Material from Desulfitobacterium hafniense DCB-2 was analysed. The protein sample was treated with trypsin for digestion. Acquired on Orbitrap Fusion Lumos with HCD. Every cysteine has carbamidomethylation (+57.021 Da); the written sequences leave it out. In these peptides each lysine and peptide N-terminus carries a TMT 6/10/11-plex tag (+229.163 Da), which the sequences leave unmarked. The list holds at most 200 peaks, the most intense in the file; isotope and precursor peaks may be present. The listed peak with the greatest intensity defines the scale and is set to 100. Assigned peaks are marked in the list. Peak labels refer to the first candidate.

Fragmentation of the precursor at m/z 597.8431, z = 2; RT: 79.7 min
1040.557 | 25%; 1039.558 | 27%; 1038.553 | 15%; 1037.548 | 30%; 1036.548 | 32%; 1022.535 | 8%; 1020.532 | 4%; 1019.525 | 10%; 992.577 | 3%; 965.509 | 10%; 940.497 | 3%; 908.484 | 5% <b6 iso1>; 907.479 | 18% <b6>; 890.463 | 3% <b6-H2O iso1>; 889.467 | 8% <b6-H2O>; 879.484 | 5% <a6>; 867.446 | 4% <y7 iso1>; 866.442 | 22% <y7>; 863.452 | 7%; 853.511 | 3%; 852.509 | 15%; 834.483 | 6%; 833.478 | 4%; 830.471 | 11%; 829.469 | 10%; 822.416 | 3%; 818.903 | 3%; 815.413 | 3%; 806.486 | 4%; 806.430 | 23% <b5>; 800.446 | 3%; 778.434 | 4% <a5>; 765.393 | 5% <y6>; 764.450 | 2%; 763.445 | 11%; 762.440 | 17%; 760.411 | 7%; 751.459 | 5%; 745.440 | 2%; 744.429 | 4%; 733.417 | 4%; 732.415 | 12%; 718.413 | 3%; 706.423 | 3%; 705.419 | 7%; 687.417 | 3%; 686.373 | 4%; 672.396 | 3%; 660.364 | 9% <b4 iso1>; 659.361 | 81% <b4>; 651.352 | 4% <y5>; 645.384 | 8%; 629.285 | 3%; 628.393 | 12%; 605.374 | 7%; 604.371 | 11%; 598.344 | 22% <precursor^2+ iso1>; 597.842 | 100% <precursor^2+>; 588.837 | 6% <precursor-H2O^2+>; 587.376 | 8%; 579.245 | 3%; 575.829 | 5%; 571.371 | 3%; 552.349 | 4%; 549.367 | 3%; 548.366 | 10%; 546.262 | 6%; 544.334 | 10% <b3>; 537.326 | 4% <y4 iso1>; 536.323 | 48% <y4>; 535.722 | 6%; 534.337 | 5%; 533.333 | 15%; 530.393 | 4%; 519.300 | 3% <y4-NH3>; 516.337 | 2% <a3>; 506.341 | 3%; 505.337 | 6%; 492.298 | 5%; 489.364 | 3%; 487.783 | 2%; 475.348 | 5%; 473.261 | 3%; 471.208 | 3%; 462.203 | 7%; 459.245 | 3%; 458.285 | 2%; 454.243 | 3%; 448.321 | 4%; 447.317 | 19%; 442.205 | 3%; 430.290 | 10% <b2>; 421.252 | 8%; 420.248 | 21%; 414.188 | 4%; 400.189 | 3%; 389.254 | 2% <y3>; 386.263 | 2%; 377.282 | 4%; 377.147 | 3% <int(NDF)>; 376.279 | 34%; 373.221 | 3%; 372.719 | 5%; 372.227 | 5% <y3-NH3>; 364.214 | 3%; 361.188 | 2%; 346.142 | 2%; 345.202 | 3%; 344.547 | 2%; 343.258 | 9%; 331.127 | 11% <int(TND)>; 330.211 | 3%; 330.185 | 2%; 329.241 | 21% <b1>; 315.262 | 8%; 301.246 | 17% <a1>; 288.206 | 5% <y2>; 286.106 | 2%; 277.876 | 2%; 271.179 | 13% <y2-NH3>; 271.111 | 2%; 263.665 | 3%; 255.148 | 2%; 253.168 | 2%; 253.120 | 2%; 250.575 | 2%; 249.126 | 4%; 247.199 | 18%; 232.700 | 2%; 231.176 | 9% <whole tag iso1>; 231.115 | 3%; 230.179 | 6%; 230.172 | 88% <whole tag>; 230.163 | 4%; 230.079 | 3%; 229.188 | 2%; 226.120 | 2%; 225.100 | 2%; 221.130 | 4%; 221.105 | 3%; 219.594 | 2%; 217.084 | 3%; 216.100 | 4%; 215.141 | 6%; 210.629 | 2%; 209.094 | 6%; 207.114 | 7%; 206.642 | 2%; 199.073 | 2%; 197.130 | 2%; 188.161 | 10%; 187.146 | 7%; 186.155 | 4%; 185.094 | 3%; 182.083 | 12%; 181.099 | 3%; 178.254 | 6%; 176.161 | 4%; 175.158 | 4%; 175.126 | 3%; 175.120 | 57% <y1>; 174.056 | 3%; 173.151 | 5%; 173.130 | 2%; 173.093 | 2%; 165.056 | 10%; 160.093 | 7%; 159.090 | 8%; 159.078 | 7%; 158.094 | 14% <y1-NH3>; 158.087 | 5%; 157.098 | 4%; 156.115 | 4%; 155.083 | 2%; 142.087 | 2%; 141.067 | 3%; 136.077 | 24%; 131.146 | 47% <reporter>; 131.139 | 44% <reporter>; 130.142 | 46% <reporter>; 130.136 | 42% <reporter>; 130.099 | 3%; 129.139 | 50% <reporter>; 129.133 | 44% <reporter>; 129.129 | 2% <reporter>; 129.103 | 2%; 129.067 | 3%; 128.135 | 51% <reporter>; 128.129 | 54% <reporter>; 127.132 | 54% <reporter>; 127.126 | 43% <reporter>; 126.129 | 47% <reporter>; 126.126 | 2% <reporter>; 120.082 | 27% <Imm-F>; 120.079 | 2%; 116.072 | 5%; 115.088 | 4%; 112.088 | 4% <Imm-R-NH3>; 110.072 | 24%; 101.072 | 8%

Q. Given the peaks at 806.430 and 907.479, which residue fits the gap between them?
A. They sit 101.049 apart, and that matches threonine (T) (residue mass 101.048).

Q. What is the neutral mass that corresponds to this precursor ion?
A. 1193.672 Da, from (m/z − 1.00728) × 2.

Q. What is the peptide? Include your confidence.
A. VTNDFTLR (prob. 99%)

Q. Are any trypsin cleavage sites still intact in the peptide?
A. Count: 0.

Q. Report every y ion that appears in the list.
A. y1, y2, y3, y4, y5, y6 and y7.

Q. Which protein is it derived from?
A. DNA mismatch repair protein MutS domain protein (Dhaf_3595, B8FQS5), residues 417 to 424.

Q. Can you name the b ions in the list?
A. b1, b2, b3, b4, b5 and b6.